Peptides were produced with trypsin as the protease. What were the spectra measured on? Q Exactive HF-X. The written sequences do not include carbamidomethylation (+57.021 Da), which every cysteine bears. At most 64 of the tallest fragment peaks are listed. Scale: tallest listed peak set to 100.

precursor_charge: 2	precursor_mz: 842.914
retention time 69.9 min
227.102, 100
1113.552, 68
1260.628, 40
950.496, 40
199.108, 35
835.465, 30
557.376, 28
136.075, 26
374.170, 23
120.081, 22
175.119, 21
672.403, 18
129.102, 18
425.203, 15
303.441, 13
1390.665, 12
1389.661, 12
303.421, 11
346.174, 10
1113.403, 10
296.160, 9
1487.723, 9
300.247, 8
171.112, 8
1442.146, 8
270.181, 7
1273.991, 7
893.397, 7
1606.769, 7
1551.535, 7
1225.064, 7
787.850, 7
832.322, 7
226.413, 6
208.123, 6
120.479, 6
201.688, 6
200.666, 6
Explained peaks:
- 120.081: immonium F
- 136.075: immonium Y
- 171.112: a2
- 175.119: y1
- 199.108: b2
- 227.102: PE internal
- 296.160: b3
- 374.170: PEF internal
- 425.203: b4
- 557.376: y5
- 672.403: y6
- 835.465: y7
- 950.496: y8
- 1113.552: y9
- 1260.628: y10
- 1389.661: y11
- 1390.665: y11 iso1
Proposed sequence: [Formyl]-GIPEFYDYDVALVR
Reliability: 85%
Modifications: formylation on the N-terminus; Molecular formula: C79H113N17O24; Calculated mass: 1683.8144 Da; Matched intensity: 75%; Bond coverage: 9 of 13; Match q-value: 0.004